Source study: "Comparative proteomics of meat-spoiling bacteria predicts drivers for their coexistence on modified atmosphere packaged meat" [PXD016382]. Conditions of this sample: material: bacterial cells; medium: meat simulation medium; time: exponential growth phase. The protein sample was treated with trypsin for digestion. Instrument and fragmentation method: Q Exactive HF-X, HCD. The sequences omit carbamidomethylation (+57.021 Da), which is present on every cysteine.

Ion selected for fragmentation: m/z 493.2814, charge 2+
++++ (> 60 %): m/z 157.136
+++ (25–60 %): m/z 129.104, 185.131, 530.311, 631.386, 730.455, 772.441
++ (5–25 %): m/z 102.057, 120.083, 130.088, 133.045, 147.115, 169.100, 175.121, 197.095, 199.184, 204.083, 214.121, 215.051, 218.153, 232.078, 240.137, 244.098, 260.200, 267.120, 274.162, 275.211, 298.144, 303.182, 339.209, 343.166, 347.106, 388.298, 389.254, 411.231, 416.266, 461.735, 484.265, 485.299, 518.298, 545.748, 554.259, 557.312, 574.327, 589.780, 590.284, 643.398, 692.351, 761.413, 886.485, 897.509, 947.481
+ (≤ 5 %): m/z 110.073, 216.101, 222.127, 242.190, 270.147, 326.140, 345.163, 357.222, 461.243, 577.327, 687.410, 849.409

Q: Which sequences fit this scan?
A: VNELNIQR
Confidence: near certain, 99%

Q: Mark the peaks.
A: 175.121 (y1), 303.182 (y2), 416.266 (y3), 530.311 (y4), 643.398 (y5), 772.441 (y6), 886.485 (y7), 214.121 (b2), 343.166 (b3), 197.095 (b2-NH3), 326.140 (b3-NH3), 102.057 (imm. E)